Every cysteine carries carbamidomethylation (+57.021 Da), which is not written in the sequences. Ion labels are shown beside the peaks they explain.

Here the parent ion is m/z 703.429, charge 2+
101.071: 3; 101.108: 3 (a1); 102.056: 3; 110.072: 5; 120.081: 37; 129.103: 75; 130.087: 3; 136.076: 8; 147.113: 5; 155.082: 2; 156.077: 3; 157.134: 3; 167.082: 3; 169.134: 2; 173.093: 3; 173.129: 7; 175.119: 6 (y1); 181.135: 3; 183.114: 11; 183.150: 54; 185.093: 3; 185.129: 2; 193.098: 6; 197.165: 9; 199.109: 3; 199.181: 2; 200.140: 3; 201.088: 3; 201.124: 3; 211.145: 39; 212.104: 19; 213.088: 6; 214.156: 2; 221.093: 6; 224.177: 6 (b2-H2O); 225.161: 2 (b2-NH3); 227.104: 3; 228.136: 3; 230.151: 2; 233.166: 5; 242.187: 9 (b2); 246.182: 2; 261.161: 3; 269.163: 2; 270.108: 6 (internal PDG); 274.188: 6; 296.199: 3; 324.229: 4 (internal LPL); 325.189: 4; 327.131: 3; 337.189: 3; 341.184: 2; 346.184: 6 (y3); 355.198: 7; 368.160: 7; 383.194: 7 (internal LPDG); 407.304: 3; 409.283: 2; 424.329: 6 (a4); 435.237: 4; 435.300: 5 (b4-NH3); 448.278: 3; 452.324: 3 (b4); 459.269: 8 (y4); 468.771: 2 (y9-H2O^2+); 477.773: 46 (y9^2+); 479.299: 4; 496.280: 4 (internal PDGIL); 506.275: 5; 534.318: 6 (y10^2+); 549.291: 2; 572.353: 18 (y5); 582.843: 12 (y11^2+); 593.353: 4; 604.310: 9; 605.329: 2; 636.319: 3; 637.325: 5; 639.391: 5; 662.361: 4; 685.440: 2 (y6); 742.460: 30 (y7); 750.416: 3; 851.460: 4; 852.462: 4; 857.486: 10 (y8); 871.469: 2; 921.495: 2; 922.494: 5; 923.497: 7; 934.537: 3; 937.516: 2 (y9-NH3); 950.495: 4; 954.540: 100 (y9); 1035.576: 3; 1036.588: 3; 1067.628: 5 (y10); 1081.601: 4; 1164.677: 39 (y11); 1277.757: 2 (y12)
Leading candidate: KLPLPDGILINGR
Certainty: confident
PTMs: none; Intensity explained: 42%; Bond coverage: 11 of 12; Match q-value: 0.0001; Residues whose order the peaks leave open: N11-G12

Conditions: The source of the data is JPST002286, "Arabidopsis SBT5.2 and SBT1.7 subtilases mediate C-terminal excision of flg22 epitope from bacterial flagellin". Experimental condition: organism: Arabidopsis thaliana; strain: Columbia; material: submerged culture medium; genotype: wild type; medium: B5 liquid medium with 1% sucrose; extract: Lys-C/trypsin digest. Digestion was done with trypsin. Instrument used: Q Exactive. Fragmentation used: HCD.